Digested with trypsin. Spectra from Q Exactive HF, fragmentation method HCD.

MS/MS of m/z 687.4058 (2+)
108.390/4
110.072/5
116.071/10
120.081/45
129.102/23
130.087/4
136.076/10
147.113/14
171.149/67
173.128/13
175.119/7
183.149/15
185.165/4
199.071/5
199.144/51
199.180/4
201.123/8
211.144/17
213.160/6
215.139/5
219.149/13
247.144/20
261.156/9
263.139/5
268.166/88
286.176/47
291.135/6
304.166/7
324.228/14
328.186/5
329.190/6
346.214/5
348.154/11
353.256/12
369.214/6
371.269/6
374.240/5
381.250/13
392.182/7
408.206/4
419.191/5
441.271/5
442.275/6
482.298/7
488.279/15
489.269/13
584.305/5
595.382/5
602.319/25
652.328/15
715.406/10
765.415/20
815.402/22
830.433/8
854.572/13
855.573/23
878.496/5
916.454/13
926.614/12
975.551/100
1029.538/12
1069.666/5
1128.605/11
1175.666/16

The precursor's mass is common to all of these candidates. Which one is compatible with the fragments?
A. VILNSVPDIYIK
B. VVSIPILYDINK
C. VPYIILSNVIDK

Result: B, VVSIPILYDINK. Matched b and y ion counts: 2 for A, 12 for B and 1 for C.

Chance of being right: 0.99
Ion assignments:
129.102,y_1-H2O
130.087,y_1-NH3
136.076,imm(Y)
147.113,y_1
171.149,a_2
173.128,int(SI-CO)
183.149,int(IP-CO)
199.144,b_2
201.123,int(SI)
211.144,int(IP)
261.156,y_2
268.166,b_3-H2O
286.176,b_3
324.228,int(IPI)
374.240,y_3
381.250,b_4-H2O
392.182,int(LYD)
488.279,y_8^2+
489.269,y_4
602.319,int(PILYD)
652.328,y_5
715.406,int(PILYDI)
765.415,y_6
878.496,y_7
975.551,y_8
1175.666,y_10